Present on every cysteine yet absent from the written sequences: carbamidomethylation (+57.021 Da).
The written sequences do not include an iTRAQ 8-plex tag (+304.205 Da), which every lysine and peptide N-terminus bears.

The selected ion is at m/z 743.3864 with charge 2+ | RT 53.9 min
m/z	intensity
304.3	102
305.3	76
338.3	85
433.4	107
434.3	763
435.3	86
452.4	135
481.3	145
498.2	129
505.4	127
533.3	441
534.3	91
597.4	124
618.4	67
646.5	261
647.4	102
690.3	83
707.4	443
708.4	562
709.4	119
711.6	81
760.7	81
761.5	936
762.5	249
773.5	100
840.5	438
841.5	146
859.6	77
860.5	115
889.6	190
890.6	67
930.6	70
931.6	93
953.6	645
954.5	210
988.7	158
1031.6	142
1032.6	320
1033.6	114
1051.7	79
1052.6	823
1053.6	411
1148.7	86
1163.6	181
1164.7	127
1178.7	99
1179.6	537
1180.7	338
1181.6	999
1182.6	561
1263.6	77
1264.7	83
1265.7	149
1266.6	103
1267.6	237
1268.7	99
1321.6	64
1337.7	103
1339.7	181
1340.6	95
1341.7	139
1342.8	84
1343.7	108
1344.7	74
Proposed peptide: EVLDQVCYR, very high
Formula: C57[13C]7H104N17[15N]O20S | Mass error: -1.2 ppm | Bond coverage: 7 of 8 | Order taken from the database: Y8-R9
Assigned peaks: b4 = 761.5, y8 = 1052.6, b1 = 434.3, y7 = 953.6, y5-NH3 = 708.4, b2 = 533.3, y6 = 840.5, y8 13C = 1053.6, b3 = 646.5, b4 13C = 762.5, y7 13C = 954.5, b5 = 889.6, b6 = 988.7, y6 13C = 841.5, y3-NH3 = 481.3, y3 = 498.2, a2 = 505.4, y4 = 597.4, y5-NH3 13C = 709.4, b3 13C = 647.4, b2 13C = 534.3, b7 = 1148.7, b1 13C = 435.3, y2 = 338.3, b5 13C = 890.6, a3 = 618.4

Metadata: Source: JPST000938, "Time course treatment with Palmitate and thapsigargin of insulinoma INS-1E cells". This one is from Rattus rattus. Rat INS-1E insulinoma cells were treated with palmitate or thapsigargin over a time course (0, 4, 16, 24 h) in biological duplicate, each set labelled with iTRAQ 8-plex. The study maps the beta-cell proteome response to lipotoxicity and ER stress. Sample conditions: material: INS-1E insulinoma cells; strain: INS-1E. The proteins underwent trypsin digestion. Fragmentation was carried out by CID, with LTQ Orbitrap Velos as the instrument. Fragments were measured at unit resolution, so match them within 0.5 m/z.